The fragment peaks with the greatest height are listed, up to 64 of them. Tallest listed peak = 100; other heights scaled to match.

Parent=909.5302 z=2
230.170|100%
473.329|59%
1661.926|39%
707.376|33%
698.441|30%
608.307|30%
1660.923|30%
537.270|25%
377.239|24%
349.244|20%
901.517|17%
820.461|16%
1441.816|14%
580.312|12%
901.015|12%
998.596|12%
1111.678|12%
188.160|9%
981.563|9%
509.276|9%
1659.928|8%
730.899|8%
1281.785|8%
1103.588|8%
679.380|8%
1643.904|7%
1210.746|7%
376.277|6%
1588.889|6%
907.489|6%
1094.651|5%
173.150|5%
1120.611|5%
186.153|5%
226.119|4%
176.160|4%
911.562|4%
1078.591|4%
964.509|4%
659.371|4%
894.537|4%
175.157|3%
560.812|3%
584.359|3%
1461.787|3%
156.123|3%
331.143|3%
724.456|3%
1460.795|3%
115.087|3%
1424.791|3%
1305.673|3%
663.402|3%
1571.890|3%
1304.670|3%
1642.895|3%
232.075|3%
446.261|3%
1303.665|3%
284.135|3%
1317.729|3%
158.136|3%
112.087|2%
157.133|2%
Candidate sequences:
1. [+229.1629]-FC[+57.0215]AVISGRPQPK[+229.1629] 0.99
Bonds covered: 10 of 11; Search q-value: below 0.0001; Organism: Mus musculus
Ions assigned: 376.28 is y1; 473.33 is y2; 698.44 is y4; 911.56 is y6; 998.60 is y7; 1111.68 is y8; 1210.75 is y9; 1281.79 is y10; 1441.82 is y11; 377.24 is b1; 537.27 is b2; 608.31 is b3; 707.38 is b4; 820.46 is b5; 907.49 is b6; 964.51 is b7; 1120.61 is b8; 560.81 is b8(2+); 584.36 is y3-17; 894.54 is y6-17; 981.56 is y7-17; 1094.65 is y8-17; 1103.59 is b8-17; 349.24 is a1; 509.28 is a2; 580.31 is a3; 679.38 is a4; 901.02 is precursor-17(2+); 226.12 is int(PQ); 232.08 is int(C[+57.0215]A); 331.14 is int(C[+57.0215]AV); 112.09 is immonium R-17; 230.17 is tag ion; 901.52 is precursor-17(2+) 13C

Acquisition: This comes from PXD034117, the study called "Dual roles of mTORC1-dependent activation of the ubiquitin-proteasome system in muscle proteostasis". Derived from Mus musculus. Digestion enzyme: trypsin. Which instrument? Q Exactive HF.